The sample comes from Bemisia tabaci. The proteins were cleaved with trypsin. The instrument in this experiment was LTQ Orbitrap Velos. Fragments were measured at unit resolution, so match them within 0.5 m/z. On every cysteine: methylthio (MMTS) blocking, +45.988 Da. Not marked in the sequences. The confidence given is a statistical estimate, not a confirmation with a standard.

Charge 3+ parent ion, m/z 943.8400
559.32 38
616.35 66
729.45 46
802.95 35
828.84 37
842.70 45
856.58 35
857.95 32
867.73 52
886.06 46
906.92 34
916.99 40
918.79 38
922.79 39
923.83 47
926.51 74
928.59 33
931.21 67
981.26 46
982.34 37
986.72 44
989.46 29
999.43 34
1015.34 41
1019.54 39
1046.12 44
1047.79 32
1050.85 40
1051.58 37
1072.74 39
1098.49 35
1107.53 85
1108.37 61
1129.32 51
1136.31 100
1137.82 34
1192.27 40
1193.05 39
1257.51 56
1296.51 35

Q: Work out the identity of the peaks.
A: {"559.32": "y5", "616.35": "y6", "729.45": "y7", "931.21": "y9", "999.43": "y19 2+", "1072.74": "y20 2+", "1098.49": "b10", "1015.34": "b19 2+", "1050.85": "b20 2+", "1107.53": "b21 2+", "1136.31": "b22 2+", "1257.51": "b24 2+"}

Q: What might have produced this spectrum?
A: TFGVPIAM[+15.9949]HQAVAFILADMAIGIEAAR
Assignment confidence: high

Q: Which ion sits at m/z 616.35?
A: Identity of m/z 616.35: y6 - the last 6 residues (GIEAAR), charge 1+.

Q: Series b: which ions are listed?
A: b10, b19, b20, b21, b22 and b24.

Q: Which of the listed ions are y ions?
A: y5, y6, y7, y9, y19 and y20.